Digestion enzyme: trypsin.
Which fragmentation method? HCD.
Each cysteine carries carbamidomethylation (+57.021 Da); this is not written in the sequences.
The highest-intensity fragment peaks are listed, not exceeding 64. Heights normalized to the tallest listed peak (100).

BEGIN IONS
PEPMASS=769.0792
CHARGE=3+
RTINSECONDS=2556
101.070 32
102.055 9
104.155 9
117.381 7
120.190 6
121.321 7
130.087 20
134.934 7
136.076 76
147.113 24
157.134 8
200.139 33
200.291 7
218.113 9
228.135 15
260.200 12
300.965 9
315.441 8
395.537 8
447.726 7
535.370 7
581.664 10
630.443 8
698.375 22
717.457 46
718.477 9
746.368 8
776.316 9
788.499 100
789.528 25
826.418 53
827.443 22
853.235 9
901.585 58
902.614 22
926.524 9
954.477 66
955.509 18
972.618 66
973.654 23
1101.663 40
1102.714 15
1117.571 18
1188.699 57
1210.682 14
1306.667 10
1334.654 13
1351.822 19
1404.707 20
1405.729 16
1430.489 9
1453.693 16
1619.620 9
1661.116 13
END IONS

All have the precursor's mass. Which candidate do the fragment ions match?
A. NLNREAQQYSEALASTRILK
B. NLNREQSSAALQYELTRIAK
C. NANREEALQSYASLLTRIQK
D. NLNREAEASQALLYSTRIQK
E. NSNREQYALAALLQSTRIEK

NLNREAQQYSEALASTRILK, choice A. b and y ions with a match: 11 for A, 2 for B, 1 for C, 2 for D and 1 for E.

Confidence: 0.99
Annotation: 101.07 imm. Q, 102.06 imm. E, 130.09 y1-NH3, 136.08 imm. Y, 147.11 y1, 200.14 a2, 228.14 b2, 260.20 y2, 717.46 y6, 788.50 y7, 826.42 b7, 901.59 y8, 954.48 b8, 972.62 y9, 1101.66 y10, 1188.70 y11